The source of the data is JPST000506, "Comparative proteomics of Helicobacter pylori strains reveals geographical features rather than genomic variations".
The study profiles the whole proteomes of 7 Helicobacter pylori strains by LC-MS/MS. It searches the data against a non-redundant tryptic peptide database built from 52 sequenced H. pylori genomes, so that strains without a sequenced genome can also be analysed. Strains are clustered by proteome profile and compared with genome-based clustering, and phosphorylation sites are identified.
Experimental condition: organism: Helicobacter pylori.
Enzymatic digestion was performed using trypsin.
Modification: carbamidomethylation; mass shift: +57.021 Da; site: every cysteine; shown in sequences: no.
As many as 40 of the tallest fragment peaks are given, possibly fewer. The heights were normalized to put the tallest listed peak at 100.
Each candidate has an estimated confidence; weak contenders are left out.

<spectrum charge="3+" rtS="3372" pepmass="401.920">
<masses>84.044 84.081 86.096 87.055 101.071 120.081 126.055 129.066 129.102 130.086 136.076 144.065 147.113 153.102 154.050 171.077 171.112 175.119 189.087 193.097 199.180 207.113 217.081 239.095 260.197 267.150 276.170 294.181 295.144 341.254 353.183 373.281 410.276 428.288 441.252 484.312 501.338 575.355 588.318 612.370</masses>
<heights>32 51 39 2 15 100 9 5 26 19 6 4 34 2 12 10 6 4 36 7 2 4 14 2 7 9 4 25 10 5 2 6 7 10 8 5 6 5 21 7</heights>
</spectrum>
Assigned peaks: 120.081 is immonium F, 84.081 is immonium K-NH3, 86.096 is immonium L/I, 147.113 is y1, 84.044 is immonium Q-NH3, 129.102 is y1-H2O, 130.086 is y1-NH3, 101.071 is immonium Q, 428.288 is b4, 260.197 is y2, 410.276 is b4-H2O, 612.370 is y5-NH3, 373.281 is y3, 501.338 is y4, 484.312 is y4-NH3, 341.254 is b3, 575.355 is b5
Candidate peptides:
- KVISFQQLIK 99%
Formula: C57H98N14O14
Intensity explained: 65%
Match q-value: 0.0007
Protein's organism: Helicobacter pylori